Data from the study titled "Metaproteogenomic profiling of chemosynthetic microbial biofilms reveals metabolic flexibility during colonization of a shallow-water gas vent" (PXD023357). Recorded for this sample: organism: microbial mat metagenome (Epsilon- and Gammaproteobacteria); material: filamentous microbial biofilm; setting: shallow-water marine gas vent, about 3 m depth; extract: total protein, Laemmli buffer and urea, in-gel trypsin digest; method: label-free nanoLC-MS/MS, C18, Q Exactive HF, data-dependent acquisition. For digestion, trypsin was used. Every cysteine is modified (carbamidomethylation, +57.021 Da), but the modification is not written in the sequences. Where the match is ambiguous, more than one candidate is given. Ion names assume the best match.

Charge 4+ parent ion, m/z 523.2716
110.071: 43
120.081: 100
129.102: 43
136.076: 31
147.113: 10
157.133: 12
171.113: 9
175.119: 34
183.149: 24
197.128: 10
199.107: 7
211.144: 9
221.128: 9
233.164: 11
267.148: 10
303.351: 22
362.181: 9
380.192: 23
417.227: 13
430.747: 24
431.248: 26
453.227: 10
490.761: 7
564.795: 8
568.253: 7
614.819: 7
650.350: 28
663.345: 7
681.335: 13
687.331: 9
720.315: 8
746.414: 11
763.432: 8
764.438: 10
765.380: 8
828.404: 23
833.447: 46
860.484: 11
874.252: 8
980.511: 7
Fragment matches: y1 175.12, y6 746.41, y7 833.45, y7^2+ 417.23, y8 980.51, y8^2+ 490.76, y10^2+ 614.82, y11^2+ 663.35, b3 380.19, b8 765.38, b3-H2O 362.18, int(LG) 171.11, int(TP) 199.11, Imm-H 110.07, Imm-F 120.08
Best match: EIHLGGGTPTFFSSENLKR [probable]
Elemental formula: C93H144N26O29
Precursor error: -0.9 ppm
Bonds covered: 7 of 18
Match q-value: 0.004
Measured neutral mass: 2089.057 Da
Order taken from the database: E1-H3, L4-T8, T10-F11, S14-K18